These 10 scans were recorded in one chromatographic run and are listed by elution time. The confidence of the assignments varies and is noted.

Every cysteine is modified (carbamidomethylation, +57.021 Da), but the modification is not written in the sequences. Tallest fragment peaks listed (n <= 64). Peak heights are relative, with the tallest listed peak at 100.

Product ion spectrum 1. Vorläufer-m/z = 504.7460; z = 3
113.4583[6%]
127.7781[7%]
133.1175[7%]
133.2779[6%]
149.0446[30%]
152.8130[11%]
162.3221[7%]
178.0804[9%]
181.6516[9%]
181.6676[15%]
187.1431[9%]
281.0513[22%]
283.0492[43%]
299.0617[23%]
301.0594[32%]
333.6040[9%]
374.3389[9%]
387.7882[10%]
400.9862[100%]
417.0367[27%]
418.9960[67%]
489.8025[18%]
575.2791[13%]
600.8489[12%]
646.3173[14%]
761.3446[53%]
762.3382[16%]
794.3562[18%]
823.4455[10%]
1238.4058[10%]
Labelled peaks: none made
Possible sequences: unidentified

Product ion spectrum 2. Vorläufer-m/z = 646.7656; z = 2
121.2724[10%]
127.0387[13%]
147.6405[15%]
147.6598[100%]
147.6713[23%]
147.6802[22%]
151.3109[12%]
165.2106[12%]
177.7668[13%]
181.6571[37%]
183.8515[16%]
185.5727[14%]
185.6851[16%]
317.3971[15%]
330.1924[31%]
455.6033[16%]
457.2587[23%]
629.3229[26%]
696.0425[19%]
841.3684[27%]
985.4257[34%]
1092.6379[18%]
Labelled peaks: none made
Possible sequences: no confident match

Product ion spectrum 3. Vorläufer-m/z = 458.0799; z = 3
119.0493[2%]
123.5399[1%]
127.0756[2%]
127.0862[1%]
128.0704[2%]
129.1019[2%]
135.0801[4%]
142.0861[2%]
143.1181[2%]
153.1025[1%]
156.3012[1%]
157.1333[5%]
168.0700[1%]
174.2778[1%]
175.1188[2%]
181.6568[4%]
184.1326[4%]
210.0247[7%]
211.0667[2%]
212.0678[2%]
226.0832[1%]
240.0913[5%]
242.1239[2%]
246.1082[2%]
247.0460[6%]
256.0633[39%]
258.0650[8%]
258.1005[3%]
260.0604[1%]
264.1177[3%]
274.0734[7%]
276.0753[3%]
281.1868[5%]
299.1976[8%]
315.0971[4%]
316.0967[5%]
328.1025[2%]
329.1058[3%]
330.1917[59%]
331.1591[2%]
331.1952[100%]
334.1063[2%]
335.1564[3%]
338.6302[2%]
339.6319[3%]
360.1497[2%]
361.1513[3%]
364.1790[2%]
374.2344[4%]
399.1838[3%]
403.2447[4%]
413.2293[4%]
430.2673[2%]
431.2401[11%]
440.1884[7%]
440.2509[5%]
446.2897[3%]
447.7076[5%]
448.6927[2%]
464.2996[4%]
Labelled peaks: none made
Possible sequences: unidentified

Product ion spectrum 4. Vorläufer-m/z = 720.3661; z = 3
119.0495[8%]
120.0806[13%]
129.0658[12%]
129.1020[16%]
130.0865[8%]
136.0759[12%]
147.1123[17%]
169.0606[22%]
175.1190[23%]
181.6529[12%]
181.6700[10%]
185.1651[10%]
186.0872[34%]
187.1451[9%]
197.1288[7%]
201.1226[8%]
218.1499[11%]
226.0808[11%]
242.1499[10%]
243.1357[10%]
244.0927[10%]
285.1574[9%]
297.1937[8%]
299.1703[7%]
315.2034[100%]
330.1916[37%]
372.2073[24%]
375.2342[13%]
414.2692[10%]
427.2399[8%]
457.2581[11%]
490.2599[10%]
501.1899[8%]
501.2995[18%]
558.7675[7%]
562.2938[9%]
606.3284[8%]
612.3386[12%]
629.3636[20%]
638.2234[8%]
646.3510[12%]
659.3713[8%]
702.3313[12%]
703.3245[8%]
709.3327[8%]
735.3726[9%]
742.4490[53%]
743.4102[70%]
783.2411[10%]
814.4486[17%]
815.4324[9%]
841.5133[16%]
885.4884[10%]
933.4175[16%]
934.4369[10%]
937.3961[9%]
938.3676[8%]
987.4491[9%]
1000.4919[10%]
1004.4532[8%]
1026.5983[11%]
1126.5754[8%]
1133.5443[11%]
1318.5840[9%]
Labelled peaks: y3 = 315.20, y7 = 742.45, y6 = 629.36, y5 = 501.30, y1 = 147.11, y1-H2O = 129.10, y8 = 841.51, b9 = 933.42, y6-NH3 = 612.34, y10 = 1026.60, y2 = 218.15, y4 = 414.27, y5-H2O++ = 242.15, int. GQV = 285.16, b13 = 1318.58, y3-H2O = 297.19, y1-NH3 = 130.09, y2-NH3 = 201.12, b10 = 1004.45, b3 = 299.17
Possible sequences:
* LGQTTSTEDAEGQVLQSVPAK (prob. 0.99)

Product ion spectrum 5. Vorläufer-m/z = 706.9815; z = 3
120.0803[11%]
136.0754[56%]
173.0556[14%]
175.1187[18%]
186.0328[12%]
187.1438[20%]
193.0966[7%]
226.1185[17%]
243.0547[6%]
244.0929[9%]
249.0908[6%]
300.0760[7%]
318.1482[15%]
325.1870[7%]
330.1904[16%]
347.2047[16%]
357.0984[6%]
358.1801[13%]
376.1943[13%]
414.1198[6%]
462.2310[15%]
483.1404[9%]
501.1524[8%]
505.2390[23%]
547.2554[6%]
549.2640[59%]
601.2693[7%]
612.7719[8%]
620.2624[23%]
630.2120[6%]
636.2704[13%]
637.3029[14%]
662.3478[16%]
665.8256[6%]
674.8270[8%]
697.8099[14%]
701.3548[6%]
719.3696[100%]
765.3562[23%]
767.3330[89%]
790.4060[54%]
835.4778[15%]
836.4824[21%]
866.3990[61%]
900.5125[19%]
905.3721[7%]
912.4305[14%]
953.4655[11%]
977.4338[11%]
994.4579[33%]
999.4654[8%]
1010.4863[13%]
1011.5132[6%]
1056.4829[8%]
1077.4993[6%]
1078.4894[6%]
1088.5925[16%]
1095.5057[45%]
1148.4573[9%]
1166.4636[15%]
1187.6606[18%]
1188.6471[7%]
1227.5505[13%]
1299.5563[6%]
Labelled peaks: y7 = 719.37, y5 = 549.26, imm. Y = 136.08, y8 = 790.41, y1 = 175.12, int. GAP = 226.12, y6 = 662.35, y3 = 347.20, b11 = 1166.46, y4 = 462.23, b2 = 173.06, int. PLM(ox)YD = 636.27, int. PLM(ox) = 358.18, y10 = 1010.49, y9 = 953.47, b3 = 244.09, b11-H2O = 1148.46, b6 = 601.27, y7-H2O = 701.35
Possible sequences:
* DGAPLM(ox)YDETGYAGLSDTAR (prob. 0.99)
Probably mixed in: LGM(ox)TQVFDESNR, charge 2, m/z 706.83; its peaks: b3 = 318.15, y3 = 376.19, y4 = 505.24, b5 = 547.26, y5 = 620.26, y6 = 767.33, y7 = 866.40, y8 = 994.46, y9 = 1095.51, y11 = 1299.56

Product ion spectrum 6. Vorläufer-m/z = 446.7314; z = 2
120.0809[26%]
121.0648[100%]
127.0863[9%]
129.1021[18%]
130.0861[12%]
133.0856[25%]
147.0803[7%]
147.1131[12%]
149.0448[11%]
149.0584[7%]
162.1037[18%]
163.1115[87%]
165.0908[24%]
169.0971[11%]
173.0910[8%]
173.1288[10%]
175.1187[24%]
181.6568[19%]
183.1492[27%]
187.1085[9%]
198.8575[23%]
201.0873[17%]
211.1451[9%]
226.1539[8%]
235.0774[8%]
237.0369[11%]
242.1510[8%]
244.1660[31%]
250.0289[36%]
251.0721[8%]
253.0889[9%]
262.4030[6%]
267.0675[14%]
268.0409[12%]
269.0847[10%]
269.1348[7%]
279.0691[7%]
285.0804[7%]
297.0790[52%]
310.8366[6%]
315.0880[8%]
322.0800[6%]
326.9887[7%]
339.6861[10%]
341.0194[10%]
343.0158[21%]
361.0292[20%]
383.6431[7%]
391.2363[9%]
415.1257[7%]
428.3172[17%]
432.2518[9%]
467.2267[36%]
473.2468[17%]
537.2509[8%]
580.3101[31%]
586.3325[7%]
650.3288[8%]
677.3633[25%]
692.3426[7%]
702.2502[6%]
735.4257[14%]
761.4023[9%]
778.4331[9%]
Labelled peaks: none made
Possible sequences: unidentified

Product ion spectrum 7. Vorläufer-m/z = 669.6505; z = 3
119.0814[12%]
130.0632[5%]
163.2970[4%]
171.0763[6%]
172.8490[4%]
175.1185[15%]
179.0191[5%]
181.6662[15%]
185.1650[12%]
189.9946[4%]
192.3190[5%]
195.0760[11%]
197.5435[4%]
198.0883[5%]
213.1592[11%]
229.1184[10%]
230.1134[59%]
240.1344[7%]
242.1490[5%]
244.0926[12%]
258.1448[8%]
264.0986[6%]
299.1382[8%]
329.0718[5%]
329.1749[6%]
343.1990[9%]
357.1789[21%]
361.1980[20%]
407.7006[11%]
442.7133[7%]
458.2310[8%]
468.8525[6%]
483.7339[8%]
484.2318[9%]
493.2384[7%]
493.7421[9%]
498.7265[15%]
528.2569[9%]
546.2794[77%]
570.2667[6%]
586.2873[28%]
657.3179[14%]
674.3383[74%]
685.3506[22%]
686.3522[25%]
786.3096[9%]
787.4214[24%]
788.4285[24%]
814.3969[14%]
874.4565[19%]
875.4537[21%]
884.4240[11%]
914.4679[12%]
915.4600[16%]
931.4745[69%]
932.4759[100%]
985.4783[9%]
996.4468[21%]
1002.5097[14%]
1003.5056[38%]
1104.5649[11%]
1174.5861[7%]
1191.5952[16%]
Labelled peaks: none made
Possible sequences: not identified
Several fragments fit a peptide of similar m/z: TQIDQVESTAGSLQGQWR, charge 3, m/z 668.66; its peaks: y1 = 175.12, b2 = 230.11, b3 = 343.20, y2 = 361.20, y4 = 546.28, b5 = 586.29, y5 = 674.34, b6 = 685.35, y6 = 787.42, b7 = 814.40, y7 = 874.46, y8 = 931.47, y9 = 1002.51

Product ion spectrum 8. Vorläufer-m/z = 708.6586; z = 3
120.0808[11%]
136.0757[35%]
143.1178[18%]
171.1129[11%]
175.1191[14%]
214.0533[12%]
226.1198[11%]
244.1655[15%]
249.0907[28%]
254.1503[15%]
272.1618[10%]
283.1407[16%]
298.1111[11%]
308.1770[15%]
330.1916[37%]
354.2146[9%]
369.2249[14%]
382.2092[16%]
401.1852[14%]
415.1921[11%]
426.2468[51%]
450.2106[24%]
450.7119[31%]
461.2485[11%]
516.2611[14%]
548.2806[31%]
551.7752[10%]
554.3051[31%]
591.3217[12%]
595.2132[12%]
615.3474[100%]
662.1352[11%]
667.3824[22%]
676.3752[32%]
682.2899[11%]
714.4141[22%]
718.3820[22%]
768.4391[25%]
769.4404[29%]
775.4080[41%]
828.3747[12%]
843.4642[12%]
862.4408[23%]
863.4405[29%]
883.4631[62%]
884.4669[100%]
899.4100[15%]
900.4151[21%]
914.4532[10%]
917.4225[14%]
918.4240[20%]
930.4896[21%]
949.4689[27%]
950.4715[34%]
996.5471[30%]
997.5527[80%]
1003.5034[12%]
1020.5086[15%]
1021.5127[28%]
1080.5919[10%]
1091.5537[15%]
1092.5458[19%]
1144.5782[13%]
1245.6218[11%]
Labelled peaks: y6 = 615.35, imm. Y = 136.08, y7 = 714.41, y9 = 930.49, y6++ = 308.18, y8 = 843.46, imm. F = 120.08, b6 = 682.29
Possible sequences:
* ANYSM(ox)VFDSYSEVPANVSK (prob. 0.90)
Probably mixed in: QSSEELATALAASSGGISTNAR, charge 3, m/z 707.68; its peaks: y1 = 175.12, y4 = 461.25, y5 = 548.28, y7 = 718.38, y8 = 775.41, y9 = 862.44, b9 = 917.42, y10 = 949.47, y11 = 1020.51

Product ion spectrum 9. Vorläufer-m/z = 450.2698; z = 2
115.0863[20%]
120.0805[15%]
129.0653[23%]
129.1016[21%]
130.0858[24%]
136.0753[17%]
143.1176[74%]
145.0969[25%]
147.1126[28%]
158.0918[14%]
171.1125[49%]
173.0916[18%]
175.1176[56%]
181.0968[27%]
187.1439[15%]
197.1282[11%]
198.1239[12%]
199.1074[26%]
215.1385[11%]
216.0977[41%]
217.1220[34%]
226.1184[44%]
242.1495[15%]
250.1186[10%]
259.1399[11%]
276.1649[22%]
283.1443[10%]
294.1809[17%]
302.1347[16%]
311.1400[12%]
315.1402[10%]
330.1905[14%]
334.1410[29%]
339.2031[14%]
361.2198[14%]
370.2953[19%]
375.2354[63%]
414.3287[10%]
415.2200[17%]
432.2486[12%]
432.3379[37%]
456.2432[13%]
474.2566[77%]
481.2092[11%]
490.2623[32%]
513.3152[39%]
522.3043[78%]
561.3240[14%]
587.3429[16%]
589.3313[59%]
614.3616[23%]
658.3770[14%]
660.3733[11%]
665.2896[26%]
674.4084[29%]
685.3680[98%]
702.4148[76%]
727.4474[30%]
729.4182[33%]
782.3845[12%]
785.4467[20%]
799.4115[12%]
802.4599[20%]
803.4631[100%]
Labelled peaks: y1 = 175.12, y4 = 513.32, y6 = 727.45, a2 = 145.10, y5 = 614.36, b2 = 173.09, y1-NH3 = 158.09
Possible sequences:
* TALTPQLR (prob. 0.80)
Probably mixed in: GLAALPTEK, charge 2, m/z 450.26; its peaks: y1 = 147.11, b2 = 171.11, b3 = 242.15, y4 = 474.26, y5 = 587.34, y6 = 658.38, y7 = 729.42

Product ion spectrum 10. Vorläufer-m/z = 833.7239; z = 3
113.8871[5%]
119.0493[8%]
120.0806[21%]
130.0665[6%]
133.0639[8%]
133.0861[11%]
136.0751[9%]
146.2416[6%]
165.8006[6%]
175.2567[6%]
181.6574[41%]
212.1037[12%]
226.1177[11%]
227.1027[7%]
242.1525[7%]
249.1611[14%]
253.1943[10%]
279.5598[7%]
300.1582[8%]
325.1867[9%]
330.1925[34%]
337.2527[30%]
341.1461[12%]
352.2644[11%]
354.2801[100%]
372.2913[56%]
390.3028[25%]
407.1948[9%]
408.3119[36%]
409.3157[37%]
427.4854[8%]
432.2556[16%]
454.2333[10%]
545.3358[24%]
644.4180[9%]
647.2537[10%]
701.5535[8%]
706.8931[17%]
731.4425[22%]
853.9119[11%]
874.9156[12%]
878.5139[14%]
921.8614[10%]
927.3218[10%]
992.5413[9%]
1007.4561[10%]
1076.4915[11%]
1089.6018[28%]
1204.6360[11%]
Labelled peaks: y10 = 1089.60, y5 = 545.34, y7 = 731.44, imm. F = 120.08, y4 = 432.26, y8 = 878.51, y11 = 1204.64, y9 = 992.54, y6 = 644.42
Possible sequences:
* MASAESLCDTQTDPNFSVLTVGR (prob. 0.90)

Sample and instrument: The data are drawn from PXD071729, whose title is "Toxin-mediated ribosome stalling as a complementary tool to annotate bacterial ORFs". In terms of species, the sample is from Mycobacterium tuberculosis H37Rv. enzyme=trypsin. The instrument was Orbitrap Eclipse.